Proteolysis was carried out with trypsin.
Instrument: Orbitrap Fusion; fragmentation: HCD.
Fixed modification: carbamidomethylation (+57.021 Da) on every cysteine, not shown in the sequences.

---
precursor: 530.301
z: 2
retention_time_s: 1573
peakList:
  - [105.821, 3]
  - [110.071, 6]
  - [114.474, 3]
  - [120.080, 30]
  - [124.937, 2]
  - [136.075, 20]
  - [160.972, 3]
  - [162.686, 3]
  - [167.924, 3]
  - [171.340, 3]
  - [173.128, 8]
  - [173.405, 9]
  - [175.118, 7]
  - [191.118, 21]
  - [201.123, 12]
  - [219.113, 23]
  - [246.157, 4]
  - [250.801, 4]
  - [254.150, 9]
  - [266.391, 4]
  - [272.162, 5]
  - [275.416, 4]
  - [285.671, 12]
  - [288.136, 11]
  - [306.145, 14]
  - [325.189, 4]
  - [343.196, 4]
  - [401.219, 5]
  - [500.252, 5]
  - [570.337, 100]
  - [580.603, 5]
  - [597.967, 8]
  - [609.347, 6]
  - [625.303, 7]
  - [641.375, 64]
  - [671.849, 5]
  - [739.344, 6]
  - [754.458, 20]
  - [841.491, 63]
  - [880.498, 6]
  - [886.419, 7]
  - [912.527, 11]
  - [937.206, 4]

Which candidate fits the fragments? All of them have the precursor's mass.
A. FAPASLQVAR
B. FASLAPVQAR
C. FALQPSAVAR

B

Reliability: 99%
Assigned peaks: 175.118 [y1+] | 246.157 [y2+] | 570.337 [y5+] | 285.671 [y5++] | 641.375 [y6+] | 754.458 [y7+] | 841.491 [y8+] | 912.527 [y9+] | 219.113 [b2+] | 306.145 [b3+] | 288.136 [b3-H2O+] | 401.219 [b4-H2O+] | 191.118 [a2+] | 173.128 [internal-SL-CO] | 201.123 [internal-SL] | 254.150 [internal-ASL-H2O] | 272.162 [internal-ASL] | 325.189 [internal-PVQ] | 343.196 [internal-ASLA] | 120.080 [imm F]